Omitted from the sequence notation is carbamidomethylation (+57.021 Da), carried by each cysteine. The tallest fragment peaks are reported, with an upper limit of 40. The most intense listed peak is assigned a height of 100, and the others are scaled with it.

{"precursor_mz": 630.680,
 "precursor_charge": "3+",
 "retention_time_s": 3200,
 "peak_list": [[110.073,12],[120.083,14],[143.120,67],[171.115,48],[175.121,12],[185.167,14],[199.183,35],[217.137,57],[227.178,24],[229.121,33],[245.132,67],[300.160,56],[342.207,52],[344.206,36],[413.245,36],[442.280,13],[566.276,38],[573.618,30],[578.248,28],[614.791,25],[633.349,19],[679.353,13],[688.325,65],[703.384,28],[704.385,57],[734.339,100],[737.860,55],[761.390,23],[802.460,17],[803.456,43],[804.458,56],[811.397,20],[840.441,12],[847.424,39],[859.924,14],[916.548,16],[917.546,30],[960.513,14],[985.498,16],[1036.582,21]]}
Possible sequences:
1. AGIEKEELDLLIPHQAN - low
Annotated peaks: 566.276 y5, 985.498 b9, 679.353 y6, 110.073 imm H

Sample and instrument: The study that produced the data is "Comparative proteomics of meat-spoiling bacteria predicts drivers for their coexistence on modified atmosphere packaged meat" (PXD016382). The sample: material: bacterial cells; medium: meat simulation medium; time: exponential growth phase. The protease used was trypsin. Setup: Q Exactive HF-X, HCD.